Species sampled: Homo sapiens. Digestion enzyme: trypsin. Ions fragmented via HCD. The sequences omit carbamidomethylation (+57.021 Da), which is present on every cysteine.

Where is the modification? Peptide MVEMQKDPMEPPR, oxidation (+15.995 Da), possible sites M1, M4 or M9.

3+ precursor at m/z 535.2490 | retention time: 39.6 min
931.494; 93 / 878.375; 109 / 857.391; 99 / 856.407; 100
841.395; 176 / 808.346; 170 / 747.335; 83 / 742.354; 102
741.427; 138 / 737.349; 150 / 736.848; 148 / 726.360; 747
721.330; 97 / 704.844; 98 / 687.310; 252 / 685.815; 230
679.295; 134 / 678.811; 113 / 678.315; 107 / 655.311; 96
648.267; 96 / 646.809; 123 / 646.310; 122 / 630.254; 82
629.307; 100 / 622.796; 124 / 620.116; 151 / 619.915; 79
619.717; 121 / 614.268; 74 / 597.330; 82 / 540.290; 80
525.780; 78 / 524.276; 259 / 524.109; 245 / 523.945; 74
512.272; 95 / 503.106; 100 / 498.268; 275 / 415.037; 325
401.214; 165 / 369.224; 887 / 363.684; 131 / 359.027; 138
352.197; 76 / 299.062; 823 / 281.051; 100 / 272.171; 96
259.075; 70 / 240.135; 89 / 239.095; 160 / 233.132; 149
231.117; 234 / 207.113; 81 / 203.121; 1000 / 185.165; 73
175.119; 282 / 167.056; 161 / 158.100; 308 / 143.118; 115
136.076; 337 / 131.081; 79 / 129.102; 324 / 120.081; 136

The peptide is MVEM(ox)QKDPMEPPR, with the modification on M4. The modification must be on M4, not on M1, to fit b2 at 231.117, y11 2+ at 687.310 and y12 2+ at 736.848. Evidence: y6 2+ at 363.684, y6 at 726.360 and y7 at 841.395. Fits M4. Does not fit M9.

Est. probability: 99%
Peak labels: 203.121 a2, 369.224 y3, 726.360 y6, 175.119 y1, 498.268 y4, 687.310 y11 2+, 231.117 b2, 841.395 y7, 737.349 y12 2+ iso1, 736.848 y12 2+, 363.684 y6 2+, 622.796 y10 2+, 678.811 y11-H2O 2+ iso1, 878.375 b7, 678.315 y11-H2O 2+, 629.307 y5, 704.844 y12-CH4SO 2+, 272.171 y2, 655.311 y11-CH4SO 2+, 352.197 y3-NH3